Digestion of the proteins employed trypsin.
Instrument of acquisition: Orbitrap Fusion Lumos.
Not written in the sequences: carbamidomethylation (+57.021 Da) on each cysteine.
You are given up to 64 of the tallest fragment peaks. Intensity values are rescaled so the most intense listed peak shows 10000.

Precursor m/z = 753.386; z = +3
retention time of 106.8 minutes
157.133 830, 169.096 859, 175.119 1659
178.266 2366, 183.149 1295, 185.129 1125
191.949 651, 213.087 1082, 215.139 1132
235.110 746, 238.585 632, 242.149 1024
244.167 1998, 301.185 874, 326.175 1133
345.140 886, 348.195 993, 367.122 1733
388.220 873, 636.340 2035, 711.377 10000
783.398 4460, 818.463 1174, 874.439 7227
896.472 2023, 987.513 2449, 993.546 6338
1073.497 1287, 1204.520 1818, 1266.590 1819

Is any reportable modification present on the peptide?
No modifications to list.

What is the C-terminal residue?
It is lysine (K).

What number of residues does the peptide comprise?
Its length is 19 residues.

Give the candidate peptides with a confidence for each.
QTRPLDYIYDPLFTFSGPK
Match confidence: 99%
Other contenders: none

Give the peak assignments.
b2-NH3 213.087
y2 244.167
y3 301.185
y4 388.220
y6 636.340
b6 711.377
y7 783.398
b7 874.439
y8 896.472
b8 987.513
y9 993.546

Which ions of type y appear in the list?
y2, y3, y4, y6, y7, y8 and y9.